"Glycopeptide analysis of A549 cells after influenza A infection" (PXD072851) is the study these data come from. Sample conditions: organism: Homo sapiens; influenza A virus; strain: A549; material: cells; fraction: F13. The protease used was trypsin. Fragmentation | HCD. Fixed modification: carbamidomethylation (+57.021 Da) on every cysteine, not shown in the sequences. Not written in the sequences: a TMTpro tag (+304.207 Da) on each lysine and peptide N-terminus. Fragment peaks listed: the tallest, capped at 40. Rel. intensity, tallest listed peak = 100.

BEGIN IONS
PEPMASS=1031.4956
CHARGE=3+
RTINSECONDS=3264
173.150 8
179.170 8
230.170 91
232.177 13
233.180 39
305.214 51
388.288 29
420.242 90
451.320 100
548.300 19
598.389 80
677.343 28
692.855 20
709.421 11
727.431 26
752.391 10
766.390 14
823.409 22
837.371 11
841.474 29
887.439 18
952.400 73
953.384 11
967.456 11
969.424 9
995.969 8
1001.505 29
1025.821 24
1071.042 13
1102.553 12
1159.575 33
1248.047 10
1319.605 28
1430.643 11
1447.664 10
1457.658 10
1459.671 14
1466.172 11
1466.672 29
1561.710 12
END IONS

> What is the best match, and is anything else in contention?
DQECDKFNQCGTCNEFK (prob. 99%)

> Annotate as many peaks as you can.
451.320: y1 | 598.389: y2 | 727.431: y3 | 841.474: y4 | 1001.505: y5 | 1102.553: y6 | 1159.575: y7 | 1319.605: y8 | 1447.664: y9 | 1561.710: y10 | 1071.042: y12++ | 420.242: b1 | 548.300: b2 | 677.343: b3 | 837.371: b4 | 952.400: b5 | 692.855: b6++ | 766.390: b7++ | 823.409: b8++ | 887.439: b9++ | 967.456: b10++ | 995.969: b11++ | 1248.047: b15++ | 709.421: y3-H2O | 1430.643: y9-NH3 | 1025.821: prec-NH3+++ | 305.214: intact tag

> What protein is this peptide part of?
Cathepsin Z (CTSZ, Q9UBR2, Homo sapiens), residues 161 to 177.

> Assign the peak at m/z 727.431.
m/z 727.431: y3, the last 3 residues (EFK), charge 1+.